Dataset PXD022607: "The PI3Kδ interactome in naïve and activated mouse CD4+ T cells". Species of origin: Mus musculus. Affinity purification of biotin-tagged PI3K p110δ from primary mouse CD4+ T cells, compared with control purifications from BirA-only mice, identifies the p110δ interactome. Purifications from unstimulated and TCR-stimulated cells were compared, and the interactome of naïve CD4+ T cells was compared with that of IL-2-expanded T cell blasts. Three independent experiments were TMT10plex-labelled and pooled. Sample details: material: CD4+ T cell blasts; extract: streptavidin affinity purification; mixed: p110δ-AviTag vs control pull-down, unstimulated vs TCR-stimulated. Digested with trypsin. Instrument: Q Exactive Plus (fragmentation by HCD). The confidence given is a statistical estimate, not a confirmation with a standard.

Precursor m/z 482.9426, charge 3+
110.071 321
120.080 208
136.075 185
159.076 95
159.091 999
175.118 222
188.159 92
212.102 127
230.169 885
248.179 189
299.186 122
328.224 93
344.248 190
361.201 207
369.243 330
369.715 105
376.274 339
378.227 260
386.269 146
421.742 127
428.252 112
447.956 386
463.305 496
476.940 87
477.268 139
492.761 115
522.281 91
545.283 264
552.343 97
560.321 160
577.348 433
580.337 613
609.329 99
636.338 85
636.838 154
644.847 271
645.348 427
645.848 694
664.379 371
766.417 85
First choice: [TMT6plex]-RPNWSNSK[TMT6plex] (confidence 99%)
Intensity explained: 49%; Bond coverage: 6 of 7
Assigned peaks: 159.091 (imm W) | 230.169 (whole tag) | 580.337 (b3-NH3) | 463.305 (y2) | 577.348 (y3) | 664.379 (y4) | 376.274 (y1) | 560.321 (y3-NH3) | 386.269 (b1) | 477.268 (parent-NH3+++) | 212.102 (internal PN) | 299.186 (b3++) | 492.761 (b6++) | 476.940 (parent-H2O+++) | 766.417 (b4-NH3)